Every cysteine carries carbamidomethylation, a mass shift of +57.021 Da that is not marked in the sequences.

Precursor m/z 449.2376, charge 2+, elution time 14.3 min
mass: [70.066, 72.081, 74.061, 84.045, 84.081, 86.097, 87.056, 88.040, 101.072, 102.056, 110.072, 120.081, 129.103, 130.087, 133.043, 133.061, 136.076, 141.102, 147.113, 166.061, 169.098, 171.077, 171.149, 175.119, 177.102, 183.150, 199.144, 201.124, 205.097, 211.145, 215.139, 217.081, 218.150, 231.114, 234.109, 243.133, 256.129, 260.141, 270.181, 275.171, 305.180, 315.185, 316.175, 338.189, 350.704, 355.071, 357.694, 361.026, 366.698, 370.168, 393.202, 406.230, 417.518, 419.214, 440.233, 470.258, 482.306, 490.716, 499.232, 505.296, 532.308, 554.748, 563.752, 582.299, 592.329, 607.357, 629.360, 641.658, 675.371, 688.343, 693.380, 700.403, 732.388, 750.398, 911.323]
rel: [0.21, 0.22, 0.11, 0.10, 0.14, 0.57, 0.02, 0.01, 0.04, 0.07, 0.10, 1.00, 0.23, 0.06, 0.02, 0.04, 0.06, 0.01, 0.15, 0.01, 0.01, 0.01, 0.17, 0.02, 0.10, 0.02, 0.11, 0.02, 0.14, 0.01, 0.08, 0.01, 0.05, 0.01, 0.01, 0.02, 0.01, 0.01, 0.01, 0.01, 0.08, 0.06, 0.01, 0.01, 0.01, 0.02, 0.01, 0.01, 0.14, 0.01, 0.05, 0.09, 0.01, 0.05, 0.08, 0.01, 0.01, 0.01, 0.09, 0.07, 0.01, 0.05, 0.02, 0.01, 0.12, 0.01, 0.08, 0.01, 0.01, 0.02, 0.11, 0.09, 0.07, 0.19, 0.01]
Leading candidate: FGTSVTSAK
Confidence: 0.99
Precursor error: +0.3 ppm
Matched intensity: 56%
Cleavages seen: 8 of 8
Protein match: Serine hydrolase BPHL (BPHL, Q86WA6)
Residues: 35-43
Species: Homo sapiens
Order not shown by the fragments: none
Assigned peaks: 72.081 [imm V], 74.061 [imm T], 84.081 [imm K-NH3], 120.081 [imm F], 129.103 [y1-H2O], 130.087 [y1-NH3], 147.113 [y1], 177.102 [a2], 201.124 [y2-NH3], 205.097 [b2], 218.150 [y2], 305.180 [y3], 338.189 [y7-H2O++], 366.698 [y8-H2O++], 406.230 [y4], 440.233 [precursor-H2O++], 505.296 [y5], 592.329 [y6], 675.371 [y7-H2O], 693.380 [y7], 732.388 [y8-H2O], 750.398 [y8]

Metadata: Material from Homo sapiens was analysed. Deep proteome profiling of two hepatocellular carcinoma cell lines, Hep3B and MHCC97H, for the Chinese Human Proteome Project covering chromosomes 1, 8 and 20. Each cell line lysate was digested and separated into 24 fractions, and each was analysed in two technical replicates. The sample: run type: fraction series; strain: Hep3B; material: cells; health: hepatocellular carcinoma; method: Q Exactive, data-dependent LC-MS/MS; fraction: fraction 2. Fragmentation by HCD.